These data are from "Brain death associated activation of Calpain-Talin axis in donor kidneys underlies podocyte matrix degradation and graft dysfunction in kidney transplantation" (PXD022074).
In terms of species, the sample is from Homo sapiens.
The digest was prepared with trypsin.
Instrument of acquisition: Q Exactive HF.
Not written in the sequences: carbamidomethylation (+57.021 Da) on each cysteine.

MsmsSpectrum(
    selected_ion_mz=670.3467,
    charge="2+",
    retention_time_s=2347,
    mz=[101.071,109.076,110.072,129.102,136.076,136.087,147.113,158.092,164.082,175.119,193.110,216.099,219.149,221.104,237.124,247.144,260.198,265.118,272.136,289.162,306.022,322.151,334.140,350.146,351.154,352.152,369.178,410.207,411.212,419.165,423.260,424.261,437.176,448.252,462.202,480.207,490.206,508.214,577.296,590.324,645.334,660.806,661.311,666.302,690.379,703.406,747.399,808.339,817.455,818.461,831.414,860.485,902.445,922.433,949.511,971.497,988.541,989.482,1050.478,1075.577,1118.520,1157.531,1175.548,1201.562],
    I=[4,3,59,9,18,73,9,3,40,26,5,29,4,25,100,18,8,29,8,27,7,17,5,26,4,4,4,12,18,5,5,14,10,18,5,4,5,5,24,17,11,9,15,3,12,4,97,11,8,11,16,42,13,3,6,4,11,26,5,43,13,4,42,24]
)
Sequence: TYSQIGIEATTR (firm, 99%)
Modified residues: none
Chemical formula: C57H94N16O21
Monoisotopic mass: 1338.6779 Da
Matched intensity: 39%
Backbone bonds with an ion: 8 of 11
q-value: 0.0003
Protein's organism: Homo sapiens
Marked peaks:
y1 175.119
y4 448.252
y5 577.296
y6 690.379
y7 747.399
y8 860.485
y9 988.541
y10 1075.577
b2 265.118
b3 352.152
b4 480.207
y1-NH3 158.092
b3-H2O 334.140
b4-H2O 462.202
a2 237.124
Imm-Q 101.071
Imm-Y 136.076